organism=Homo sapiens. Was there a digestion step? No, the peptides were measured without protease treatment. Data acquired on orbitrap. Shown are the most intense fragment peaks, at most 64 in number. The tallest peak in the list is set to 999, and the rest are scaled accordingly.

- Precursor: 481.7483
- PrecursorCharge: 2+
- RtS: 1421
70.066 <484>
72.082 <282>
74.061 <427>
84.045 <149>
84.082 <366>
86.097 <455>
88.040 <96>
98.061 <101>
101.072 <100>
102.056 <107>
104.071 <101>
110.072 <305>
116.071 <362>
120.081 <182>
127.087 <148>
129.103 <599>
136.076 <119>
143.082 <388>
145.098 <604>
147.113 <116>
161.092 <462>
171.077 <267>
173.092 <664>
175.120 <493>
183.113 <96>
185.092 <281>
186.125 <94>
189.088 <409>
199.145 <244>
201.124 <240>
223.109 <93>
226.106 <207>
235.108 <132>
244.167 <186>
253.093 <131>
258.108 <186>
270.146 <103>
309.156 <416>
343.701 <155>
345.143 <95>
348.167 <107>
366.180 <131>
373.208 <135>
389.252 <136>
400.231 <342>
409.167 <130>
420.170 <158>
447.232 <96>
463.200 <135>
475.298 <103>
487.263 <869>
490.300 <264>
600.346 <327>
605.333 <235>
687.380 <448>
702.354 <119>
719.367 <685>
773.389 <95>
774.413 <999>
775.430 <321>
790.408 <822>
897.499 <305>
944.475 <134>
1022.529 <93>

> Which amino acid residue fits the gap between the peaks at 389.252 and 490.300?
That is a gap of 101.048, so it matches threonine (T) (residue mass 101.048).

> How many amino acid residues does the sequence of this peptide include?
A total of 9 residues.

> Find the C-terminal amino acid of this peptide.
R = arginine.

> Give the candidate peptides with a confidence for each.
{"ATANDTTLR": 0.99}

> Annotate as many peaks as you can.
[(175.120, "y1"), (389.252, "y3"), (490.300, "y4"), (605.333, "y5"), (719.367, "y6"), (790.408, "y7"), (173.092, "b2"), (145.098, "a2"), (74.061, "Imm-T"), (86.097, "Imm-L/I"), (88.040, "Imm-D")]

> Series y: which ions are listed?
y1, y3, y4, y5, y6 and y7.

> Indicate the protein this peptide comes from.
EARP and GARP complex-interacting protein 1 (EIPR1, Q53HC9), residues 202 to 210.

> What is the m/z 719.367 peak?
m/z 719.367 is y6: the last 6 residues (NDTTLR), charge 1+.